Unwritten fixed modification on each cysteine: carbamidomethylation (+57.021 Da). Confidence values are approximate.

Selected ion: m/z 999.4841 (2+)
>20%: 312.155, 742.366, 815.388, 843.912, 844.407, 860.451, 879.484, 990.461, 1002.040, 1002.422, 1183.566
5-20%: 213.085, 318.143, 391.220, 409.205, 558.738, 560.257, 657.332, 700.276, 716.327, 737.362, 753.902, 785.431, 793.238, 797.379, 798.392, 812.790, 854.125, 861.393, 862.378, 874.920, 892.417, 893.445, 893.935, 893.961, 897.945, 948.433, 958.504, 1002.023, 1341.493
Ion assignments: 843.91 [y16++], 893.45 [y17++ +V], 213.09 [b2 +DP], 312.16 [b3 +V], 409.21 [b4 +P], 716.33 [b7 +GYS], 815.39 [b8 +V], 1183.57 [b12], 797.38 [b8-H2O], 990.46 [p-H2O++], 318.14 [int PGY]
Proposed sequence: DPVPGYSVPAAEHSTITAW (confidence 80%)

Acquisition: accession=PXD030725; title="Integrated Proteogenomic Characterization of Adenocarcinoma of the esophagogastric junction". Sampled organism(s): Homo sapiens. Recorded for this sample: material: esophagogastric junction tissue. Peptides were generated by digestion with trypsin. MS used: autoflex.